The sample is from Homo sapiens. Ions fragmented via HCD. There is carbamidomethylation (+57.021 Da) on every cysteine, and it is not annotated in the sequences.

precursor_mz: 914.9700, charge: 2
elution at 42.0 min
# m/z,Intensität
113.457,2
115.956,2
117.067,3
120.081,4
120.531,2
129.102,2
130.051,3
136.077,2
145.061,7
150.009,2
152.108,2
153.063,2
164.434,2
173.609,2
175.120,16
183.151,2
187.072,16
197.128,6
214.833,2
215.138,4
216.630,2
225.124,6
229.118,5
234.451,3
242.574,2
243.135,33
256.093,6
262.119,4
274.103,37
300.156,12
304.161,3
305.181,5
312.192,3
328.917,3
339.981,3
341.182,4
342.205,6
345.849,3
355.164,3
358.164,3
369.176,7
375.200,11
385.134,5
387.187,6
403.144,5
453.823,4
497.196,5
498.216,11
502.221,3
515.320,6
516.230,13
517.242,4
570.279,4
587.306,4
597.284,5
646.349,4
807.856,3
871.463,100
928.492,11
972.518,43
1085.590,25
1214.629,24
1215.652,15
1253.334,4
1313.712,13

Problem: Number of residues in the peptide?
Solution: Peptide length = 17 residues.

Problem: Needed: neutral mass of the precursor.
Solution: 1827.925 Da, which is the difference m/z − 1.00728 multiplied by 2.

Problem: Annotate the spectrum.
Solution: y1 +R 175.120; y2 +E 304.161; y3 +A 375.200; y6 +GTL 646.349; y8 +PQ 871.463; y9 +T 972.518; y10 +L 1085.590; y11 +E 1214.629; y12 +V 1313.712; b2 +SG 145.061; b3 +E 274.103; b4 +L 387.187; b5 +E 516.230; b3-H2O 256.093; b4-H2O 369.176; b5-H2O 498.216; b6-H2O 597.284; a2 117.067; internal GE 187.072; internal LT-H2O 197.128; internal LT 215.138; internal EL-H2O 225.124; internal EV 229.118; internal EL 243.135; internal GEL 300.156; internal LTP 312.192; internal LEV 342.205; internal EVE 358.164

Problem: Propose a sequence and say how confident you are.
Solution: SGELEVELTPQGTLAER
Estimated confidence: 99%

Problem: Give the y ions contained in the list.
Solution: y1, y2, y3, y6, y8, y9, y10, y11 and y12.